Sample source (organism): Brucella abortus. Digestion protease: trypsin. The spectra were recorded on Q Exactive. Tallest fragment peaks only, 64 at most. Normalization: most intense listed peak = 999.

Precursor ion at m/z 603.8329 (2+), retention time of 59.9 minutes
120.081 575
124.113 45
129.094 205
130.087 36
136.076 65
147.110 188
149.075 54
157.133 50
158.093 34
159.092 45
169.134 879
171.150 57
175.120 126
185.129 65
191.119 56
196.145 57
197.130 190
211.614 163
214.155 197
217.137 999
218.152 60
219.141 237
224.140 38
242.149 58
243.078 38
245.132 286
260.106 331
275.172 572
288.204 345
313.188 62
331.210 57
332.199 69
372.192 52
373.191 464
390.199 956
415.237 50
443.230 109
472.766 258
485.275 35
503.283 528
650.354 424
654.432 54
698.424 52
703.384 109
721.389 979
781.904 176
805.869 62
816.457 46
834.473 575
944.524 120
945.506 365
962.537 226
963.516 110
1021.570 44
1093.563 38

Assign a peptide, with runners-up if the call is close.
IMQIAFLN(deam)GAK 0.99

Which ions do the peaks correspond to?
{"y2": 218.152, "y3": 275.172, "y4": 390.199, "y5": 503.283, "y6": 650.354, "y7": 721.389, "y8": 834.473, "y9": 962.537, "y10": 1093.563, "b2": 245.132, "b3": 373.191, "y1-NH3": 130.087, "y9-NH3": 945.506, "a2": 217.137, "internal IA-CO": 157.133, "internal IA": 185.129, "internal QI-CO": 214.155, "internal QI": 242.149, "internal MQ": 260.106, "internal QIA": 313.188, "internal IAF": 332.199, "imm(F)": 120.081}

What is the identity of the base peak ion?
That's a2 at m/z 217.137, in other words the first 2 residues (IM), charge 1+, minus CO.

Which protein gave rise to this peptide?
Alcohol dehydrogenase, zinc-containing (BruAb1_1723, Q57BE2), residues 242 to 252.